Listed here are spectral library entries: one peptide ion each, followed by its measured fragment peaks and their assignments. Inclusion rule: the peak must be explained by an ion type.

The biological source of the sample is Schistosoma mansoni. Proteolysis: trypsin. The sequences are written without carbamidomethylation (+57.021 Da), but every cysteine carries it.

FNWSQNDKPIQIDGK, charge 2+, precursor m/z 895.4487
> (770.440 | 1000) (y7)
> (262.119 | 724) (b2)
> (159.092 | 677) (imm(W))
> (204.135 | 596) (y2)
> (319.161 | 562) (y3)
> (129.102 | 471) (y1-H2O)
> (1342.691 | 324) (y12)
> (432.246 | 309) (y4)
> (1127.601 | 260) (y10)
> (567.316 | 195) (internal PIQID)
> (147.113 | 164) (y1)
> (543.277 | 160) (y5-NH3)
> (339.204 | 156) (internal PIQ)
> (898.537 | 141) (y8)
> (130.086 | 140) (y1-NH3)
> (448.200 | 97) (b3)
> (1110.571 | 91) (y10-NH3)
> (245.092 | 89) (b2-NH3)
> (1528.765 | 76) (y13)
> (560.308 | 66) (y5)
> (1238.641 | 66) (y11-NH3)
> (301.131 | 64) (internal NW)
> (445.167 | 62) (internal SQND)
> (186.124 | 58) (y2-H2O)
> (183.150 | 56) (internal PI-CO)
> (274.119 | 46) (internal WS)
> (518.205 | 44) (b4-NH3)
> (535.234 | 44) (b4)
> (211.145 | 40) (internal PI)
> (216.098 | 40) (internal SQ)
> (273.136 | 39) (internal NW-CO)
> (542.293 | 38) (y5-H2O)
> (358.135 | 36) (internal QND)
> (301.150 | 32) (y3-H2O)
Probability correct: 99%

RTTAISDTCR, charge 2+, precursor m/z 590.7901
> (1180.573 | 1000) (p)
> (745.384 | 491) (b7)
> (436.197 | 430) (y3)
> (175.119 | 182) (y1)
> (1024.474 | 145) (y9)
> (86.097 | 107) (imm(L/I))
> (582.279 | 96) (p-NH3^2+)
> (923.422 | 89) (y8)
> (318.123 | 76) (y2-NH3)
> (157.108 | 70) (y1-H2O)
> (728.357 | 69) (b7-NH3)
> (543.325 | 68) (b5)
> (112.087 | 63) (imm(R-NH3))
> (1006.459 | 54) (b9)
> (158.092 | 53) (y1-NH3)
> (751.341 | 50) (y6)
> (133.043 | 48) (imm(C(cam)))
> (978.463 | 38) (a9)
> (846.436 | 35) (b8)
> (430.241 | 34) (b4)
> (638.258 | 28) (y5)
> (419.172 | 26) (y3-NH3)
> (822.376 | 25) (y7)
> (515.330 | 25) (a5)
> (262.086 | 14) (internal TC)
> (335.148 | 14) (y2)
Probability correct: 99%

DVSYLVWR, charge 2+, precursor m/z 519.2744
> (187.108 | 1000) (a2)
> (823.444 | 415) (y6)
> (573.349 | 220) (y4)
> (175.119 | 193) (y1)
> (223.107 | 182) (internal SY-CO)
> (86.097 | 168) (imm(L/I))
> (215.102 | 160) (b2)
> (344.171 | 137) (y2-NH3)
> (460.266 | 137) (y3)
> (136.076 | 134) (imm(Y))
> (251.102 | 131) (internal SY)
> (364.186 | 120) (internal SYL)
> (736.413 | 116) (y5)
> (361.197 | 89) (y2)
> (284.123 | 63) (b3-H2O)
> (88.039 | 36) (a1)
> (443.239 | 32) (y3-NH3)
> (158.092 | 31) (y1-NH3)
> (277.154 | 28) (internal YL)
> (286.154 | 27) (internal VW)
> (249.160 | 18) (internal YL-CO)
> (112.087 | 16) (imm(R-NH3))
> (463.255 | 16) (internal VSYL)
> (258.160 | 12) (internal VW-CO)
> (805.435 | 10) (y6-H2O)
Probability correct: 99%

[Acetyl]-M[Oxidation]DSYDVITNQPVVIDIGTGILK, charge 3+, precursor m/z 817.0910
> (1224.754 | 1000) (y12)
> (190.053 | 845) (b1)
> (929.566 | 392) (y9)
> (1028.634 | 383) (y10)
> (701.457 | 323) (y7)
> (481.156 | 231) (internal DSYD)
> (374.102 | 202) (b3-H2O)
> (305.080 | 155) (b2)
> (197.129 | 120) (internal PV)
> (588.369 | 105) (y6)
> (670.205 | 100) (b5)
> (344.156 | 87) (internal TNQ)
> (328.188 | 71) (internal DVI)
> (537.161 | 71) (b4-H2O)
> (392.111 | 71) (b3)
> (203.066 | 68) (internal DS)
> (243.109 | 61) (internal NQ)
> (215.140 | 60) (internal IT)
> (169.132 | 57) (internal PV-CO)
> (430.303 | 57) (y4)
> (652.194 | 55) (b5-H2O)
> (260.198 | 51) (y2)
> (296.198 | 51) (internal PVV)
> (524.308 | 50) (internal PVVID)
> (329.180 | 40) (internal ITN)
> (279.098 | 38) (internal YD)
> (215.102 | 34) (internal DV)
> (185.165 | 33) (internal VI-CO)
> (213.158 | 31) (internal VI)
Probability correct: 99%